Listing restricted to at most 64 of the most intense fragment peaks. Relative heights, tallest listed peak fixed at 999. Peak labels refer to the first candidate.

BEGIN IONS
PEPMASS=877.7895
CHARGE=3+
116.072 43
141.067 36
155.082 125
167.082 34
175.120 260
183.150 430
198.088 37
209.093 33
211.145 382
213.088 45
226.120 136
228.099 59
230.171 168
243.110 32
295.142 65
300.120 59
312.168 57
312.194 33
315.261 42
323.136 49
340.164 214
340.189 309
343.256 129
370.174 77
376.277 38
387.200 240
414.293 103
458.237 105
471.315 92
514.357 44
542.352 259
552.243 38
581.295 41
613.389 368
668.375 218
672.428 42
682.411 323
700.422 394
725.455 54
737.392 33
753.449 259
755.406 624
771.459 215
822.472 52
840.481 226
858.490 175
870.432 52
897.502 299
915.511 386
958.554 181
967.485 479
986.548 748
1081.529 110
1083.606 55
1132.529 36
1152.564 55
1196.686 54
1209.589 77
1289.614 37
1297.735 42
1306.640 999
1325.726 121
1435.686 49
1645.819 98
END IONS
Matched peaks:
| m/z | ion |
|---|---|
| 175.120 | y1 +R |
| 387.200 | y3 +PD |
| 458.237 | y4 +A |
| 668.375 | y6 +PI |
| 755.406 | y7 +S |
| 870.432 | y8 +D |
| 967.485 | y9 +P |
| 1081.529 | y10 +N |
| 1152.564 | y11 +A |
| 1209.589 | y12 +G |
| 1306.640 | y13 +P |
| 1435.686 | y14 +E |
| 1645.819 | y16 +PL |
| 343.256 | b1 +[TMT6plex]-L |
| 414.293 | b2 +A |
| 471.315 | b3 +G |
| 542.352 | b4 +A |
| 613.389 | b5 +A |
| 700.422 | b6 +S |
| 771.459 | b7 +A |
| 858.490 | b8 +S |
| 915.511 | b9 +G |
| 986.548 | b10 +A |
| 1083.606 | b11 +P |
| 1196.686 | b12 +L |
| 1325.726 | b13 +E |
| 370.174 | y3-NH3 |
| 737.392 | y7-H2O |
| 1289.614 | y13-NH3 |
| 682.411 | b6-H2O |
| 753.449 | b7-H2O |
| 840.481 | b8-H2O |
| 897.502 | b9-H2O |
| 315.261 | a1 |
| 514.357 | a4 |
| 672.428 | a6 |
| 958.554 | a10 |
| 1297.735 | a13 |
| 155.082 | internal PG |
| 183.150 | internal PL-CO |
| 211.145 | internal PL |
| 213.088 | internal PD |
| 226.120 | internal GAP |
| 243.110 | internal GAN |
| 300.120 | internal PDS |
| 340.164 | internal PGAN |
| 340.189 | internal PLE |
| 552.243 | internal PGANPD |
| 581.295 | internal PDSPIA |
| 230.171 | intact tag |
Call: [TMT6plex]-LAGAASASGAPLEPGANPDSPIAPDR
ID confidence: confident
Error: -1.4 ppm
Bond coverage: 23 of 25
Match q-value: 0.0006
Observed mass: 2630.347 Da

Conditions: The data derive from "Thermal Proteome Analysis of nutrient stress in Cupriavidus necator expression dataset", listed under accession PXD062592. Sample organism: Cupriavidus necator H16. Recorded for this sample: strain: H16; material: cells. Enzymatic digestion was performed using trypsin. These spectra were measured on Q Exactive. Processing: isotope clusters collapsed and converted to charge 1; other peaks left as measured.